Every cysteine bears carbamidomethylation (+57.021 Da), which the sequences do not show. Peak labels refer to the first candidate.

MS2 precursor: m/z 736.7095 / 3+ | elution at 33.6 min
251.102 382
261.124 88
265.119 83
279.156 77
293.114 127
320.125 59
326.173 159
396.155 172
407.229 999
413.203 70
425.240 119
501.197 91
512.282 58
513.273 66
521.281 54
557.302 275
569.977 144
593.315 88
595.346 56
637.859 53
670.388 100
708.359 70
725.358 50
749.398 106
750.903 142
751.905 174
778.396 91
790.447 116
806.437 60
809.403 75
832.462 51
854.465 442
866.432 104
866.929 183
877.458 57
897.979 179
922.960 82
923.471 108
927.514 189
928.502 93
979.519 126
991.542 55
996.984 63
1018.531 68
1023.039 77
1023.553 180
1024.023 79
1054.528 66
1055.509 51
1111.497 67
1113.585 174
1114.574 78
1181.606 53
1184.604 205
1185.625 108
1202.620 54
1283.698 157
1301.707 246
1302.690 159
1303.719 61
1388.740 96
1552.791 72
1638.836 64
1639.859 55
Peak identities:
y3 +PYK	407.229
y7	790.447
y8 +H	927.514
y9 +W	1113.585
y9²⁺	557.302
y10 +A	1184.604
y11 +V	1283.698
y13²⁺ +DV	749.398
y15²⁺ +PL	854.465
y16²⁺ +S	897.979
y17²⁺ +Y	979.519
y18²⁺ +S	1023.039
b2 +YS	251.102
b4 +YS	501.197
b3-H2O	396.155
internal-PY	261.124
internal-PLD	326.173
internal-SPLD	413.203
internal-PLDV	425.240
internal-PLDVVA	595.346
Best match: YSYSPLDVVAWHGNLVPYK
Probability: 0.99
Competing matches: none in contention
Mods: none
Elemental formula: C106H150N24O28
Calculated mass: 2207.1051 Da
Mass error: +0.7 ppm
Intensity explained: 52%
Backbone bonds with an ion: 11 of 18
Protein match: Homogentisate 1,2-dioxygenase (hmgA, Q1D8L9)
Protein positions: 261-279
Neutral mass: 2207.107 Da

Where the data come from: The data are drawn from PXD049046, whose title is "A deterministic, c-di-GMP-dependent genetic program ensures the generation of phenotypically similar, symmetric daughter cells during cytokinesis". The sample originates from Myxococcus xanthus. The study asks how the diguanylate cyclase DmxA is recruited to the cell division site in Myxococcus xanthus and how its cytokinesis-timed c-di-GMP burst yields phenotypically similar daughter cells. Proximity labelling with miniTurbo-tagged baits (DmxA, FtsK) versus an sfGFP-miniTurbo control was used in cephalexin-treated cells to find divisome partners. Proteolytic enzyme: trypsin. Acquisition: HCD on Orbitrap Exploris 480.